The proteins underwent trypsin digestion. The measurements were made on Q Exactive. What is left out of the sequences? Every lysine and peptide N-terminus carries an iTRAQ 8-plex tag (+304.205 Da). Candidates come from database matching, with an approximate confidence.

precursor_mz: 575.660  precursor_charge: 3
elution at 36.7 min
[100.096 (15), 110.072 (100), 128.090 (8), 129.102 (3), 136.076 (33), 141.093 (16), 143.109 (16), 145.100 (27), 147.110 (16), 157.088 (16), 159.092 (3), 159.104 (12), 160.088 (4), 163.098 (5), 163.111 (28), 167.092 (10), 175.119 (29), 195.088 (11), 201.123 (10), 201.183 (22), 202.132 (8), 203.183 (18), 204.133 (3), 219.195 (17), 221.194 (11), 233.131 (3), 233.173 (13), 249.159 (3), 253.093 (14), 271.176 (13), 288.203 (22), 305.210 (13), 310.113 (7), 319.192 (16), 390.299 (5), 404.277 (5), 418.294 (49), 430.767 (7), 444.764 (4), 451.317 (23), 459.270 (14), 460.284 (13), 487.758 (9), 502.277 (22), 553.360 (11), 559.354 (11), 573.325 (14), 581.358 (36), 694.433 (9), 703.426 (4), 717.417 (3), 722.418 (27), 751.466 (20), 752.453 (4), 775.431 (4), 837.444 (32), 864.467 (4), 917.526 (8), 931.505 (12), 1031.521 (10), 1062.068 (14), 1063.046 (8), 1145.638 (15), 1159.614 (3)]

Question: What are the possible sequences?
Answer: LYLGHN[Deamidated]YVTAIR [99%]

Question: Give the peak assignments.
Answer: 110.072 is imm(H); 136.076 is imm(Y); 167.092 is int. GH-CO; 175.119 is y1; 195.088 is int. GH; 201.123 is int. VT; 253.093 is int. HN[Deamidated]; 271.176 is y2-NH3; 288.203 is y2; 305.210 is tag ion; 310.113 is int. GHN[Deamidated]; 390.299 is a1; 418.294 is b1; 444.764 is b5++; 460.284 is y4; 487.758 is y8++; 502.277 is b6++; 553.360 is a2; 559.354 is y5; 581.358 is b2; 694.433 is b3; 722.418 is y6; 751.466 is b4; 837.444 is y7; 1031.521 is y9